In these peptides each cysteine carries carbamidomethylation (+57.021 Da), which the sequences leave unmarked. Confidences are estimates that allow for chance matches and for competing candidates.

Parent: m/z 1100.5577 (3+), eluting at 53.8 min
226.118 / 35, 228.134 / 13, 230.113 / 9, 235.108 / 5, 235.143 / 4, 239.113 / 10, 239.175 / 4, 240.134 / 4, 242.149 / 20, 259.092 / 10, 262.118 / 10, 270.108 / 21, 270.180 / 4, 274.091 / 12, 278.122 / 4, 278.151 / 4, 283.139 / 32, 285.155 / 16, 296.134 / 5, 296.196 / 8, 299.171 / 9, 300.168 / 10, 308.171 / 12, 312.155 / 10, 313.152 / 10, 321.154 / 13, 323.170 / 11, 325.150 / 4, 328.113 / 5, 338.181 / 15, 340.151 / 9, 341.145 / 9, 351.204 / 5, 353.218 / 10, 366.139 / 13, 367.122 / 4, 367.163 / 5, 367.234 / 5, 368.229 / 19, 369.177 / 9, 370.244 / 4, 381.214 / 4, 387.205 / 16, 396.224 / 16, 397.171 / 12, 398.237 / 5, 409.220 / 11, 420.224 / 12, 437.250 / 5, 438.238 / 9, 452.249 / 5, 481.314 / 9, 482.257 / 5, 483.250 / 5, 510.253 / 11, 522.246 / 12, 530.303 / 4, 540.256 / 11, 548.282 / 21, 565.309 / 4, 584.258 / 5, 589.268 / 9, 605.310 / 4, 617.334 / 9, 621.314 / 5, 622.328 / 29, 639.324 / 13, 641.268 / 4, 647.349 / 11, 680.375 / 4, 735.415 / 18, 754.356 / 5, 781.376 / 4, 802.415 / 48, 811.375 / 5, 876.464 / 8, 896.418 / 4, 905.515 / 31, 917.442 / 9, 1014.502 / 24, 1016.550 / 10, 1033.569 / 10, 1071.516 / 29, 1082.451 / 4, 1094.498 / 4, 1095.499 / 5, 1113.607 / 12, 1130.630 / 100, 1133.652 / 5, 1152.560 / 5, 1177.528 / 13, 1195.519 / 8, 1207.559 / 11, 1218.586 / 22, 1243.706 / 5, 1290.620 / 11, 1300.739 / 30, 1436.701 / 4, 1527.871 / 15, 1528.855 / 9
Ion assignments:
- y2+ +YR, 338.18
- y4+ +NL, 565.31
- y5+ +G, 622.33
- y6+ +L, 735.42
- y8+ +GL, 905.52
- y9+ +Q, 1033.57
- y10+ +P, 1130.63
- y11+ +L, 1243.71
- y12+ +G, 1300.74
- y15+ +GGL, 1527.87
- b3+ +LGH, 308.17
- b4+ +T, 409.22
- b5+ +M, 540.26
- b6+ +V, 639.32
- b7+ +D, 754.36
- b8+ +G, 811.38
- b11+ +PDA, 1094.50
- b12+ +T, 1195.52
- y2-NH3+, 321.15
- y4-NH3+, 548.28
- y5-NH3+, 605.31
- y9-NH3+, 1016.55
- y10-NH3+, 1113.61
- b5-H2O+, 522.25
- b6-H2O+, 621.31
- b12-H2O+, 1177.53
- b12-H2O++, 589.27
- b13-H2O+, 1290.62
- internal GGL, 228.13
- internal FGG, 262.12
- internal DGP, 270.11
- internal GHT-H2O, 278.12
- internal PQG, 283.14
- internal LGN, 285.16
- internal GHT, 296.13
- internal QGL, 299.17
- internal GPDA, 341.15
- internal VDGP, 369.18
- internal GLPQ, 396.22
- internal LLGN, 398.24
- b11+ iso1, 1095.50
Proposed peptide: LGHTMVDGPDATLWMFGGLGLPQGLLGNLYR
Assignment confidence: 99%
Other candidates: none
PTMs: none | Calculated monoisotopic mass: 3298.6631 Da | Precursor error: -3.6 ppm | Cleavages seen: 18 of 30

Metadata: Sample: Homo sapiens. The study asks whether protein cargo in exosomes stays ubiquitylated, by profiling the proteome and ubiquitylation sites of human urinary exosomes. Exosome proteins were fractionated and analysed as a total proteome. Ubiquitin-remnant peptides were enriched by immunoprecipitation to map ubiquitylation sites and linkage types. Urinary exosomes isolated from human urine; proteins digested, peptides fractionated for deep proteome analysis; ubiquitin-remnant (K-GG) peptides enriched by immunoprecipitation; LC-MS/MS on Q Exactive. Conditions of this sample: material: urinary exosomes. Proteins were digested with trypsin. Spectra were acquired by HCD fragmentation.